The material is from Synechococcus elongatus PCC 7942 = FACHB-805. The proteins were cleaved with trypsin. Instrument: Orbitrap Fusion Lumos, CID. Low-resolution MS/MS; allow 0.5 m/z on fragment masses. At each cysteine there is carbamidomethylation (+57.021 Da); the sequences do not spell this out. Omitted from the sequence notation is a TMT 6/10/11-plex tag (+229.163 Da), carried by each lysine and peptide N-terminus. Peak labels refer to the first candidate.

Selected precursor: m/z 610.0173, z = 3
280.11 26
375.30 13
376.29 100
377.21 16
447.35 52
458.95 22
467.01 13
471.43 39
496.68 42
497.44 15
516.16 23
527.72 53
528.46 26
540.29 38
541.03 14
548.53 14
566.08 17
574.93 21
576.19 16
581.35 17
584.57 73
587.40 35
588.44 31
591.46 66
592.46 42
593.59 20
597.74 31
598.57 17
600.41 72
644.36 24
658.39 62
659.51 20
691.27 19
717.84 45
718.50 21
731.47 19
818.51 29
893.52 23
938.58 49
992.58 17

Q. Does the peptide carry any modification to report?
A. None to report.

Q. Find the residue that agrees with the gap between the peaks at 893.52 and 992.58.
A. The spacing comes out at 99.06. That corresponds to valine (V), residue mass 99.07.

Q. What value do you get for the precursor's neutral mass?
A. The neutral mass is 1827.030 Da, from (m/z − 1.00728) × 3.

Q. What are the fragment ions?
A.
- 376.29: y1
- 447.35: y2
- 548.53: y3
- 375.30: y6^2
- 893.52: b5
- 992.58: b6
- 496.68: b6^2
- 540.29: b7^2
- 691.27: b11^2
- 644.36: y5-H2O
- 731.47: y6-H2O
- 818.51: y7-H2O
- 574.93: b8-H2O^2

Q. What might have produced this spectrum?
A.
- FQFQIVSSGGTAK: 0.99

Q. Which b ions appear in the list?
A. b5, b6, b7 and b11.

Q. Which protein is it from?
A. Bifunctional purine biosynthesis protein PurH (purH, Q31R91), residues 26 to 38; number of other genes with the same peptide: 1.

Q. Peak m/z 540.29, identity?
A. It is b7^2 at m/z 540.29: the first 7 residues (FQFQIVS), charge 2+.